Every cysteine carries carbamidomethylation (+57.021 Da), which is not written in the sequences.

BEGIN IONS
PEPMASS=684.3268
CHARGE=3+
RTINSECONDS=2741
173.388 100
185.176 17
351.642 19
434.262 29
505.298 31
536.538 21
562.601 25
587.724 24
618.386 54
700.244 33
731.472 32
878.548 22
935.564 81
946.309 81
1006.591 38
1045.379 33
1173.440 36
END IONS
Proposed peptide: MDPDGEDADVAGFLLAVSTK
How sure: 90%
Formula: C88H139N21O33S
Calculated monoisotopic mass: 2049.9565 Da
Error: +1.0 ppm
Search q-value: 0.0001
Taxon: Ferrimicrobium acidiphilum
Residues the ladder does not order: M1-D9, V17-K20
Assigned peaks: y4 at 434.262, y5 at 505.298, y6 at 618.386, y7 at 731.472, y8 at 878.548, y9 at 935.564, b9 at 946.309, y10 at 1006.591, b10 at 1045.379, b12 at 1173.440

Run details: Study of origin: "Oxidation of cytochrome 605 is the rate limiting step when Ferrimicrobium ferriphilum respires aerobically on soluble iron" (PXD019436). Taxonomy: Ferrimicrobium acidiphilum DSM 19497. Sample details: run type: fraction series; strain: DSM 19497; material: cells; fraction: basic reverse phase fraction 10. Digestion protease: trypsin. Fragment spectra were generated by HCD and measured on Orbitrap Fusion.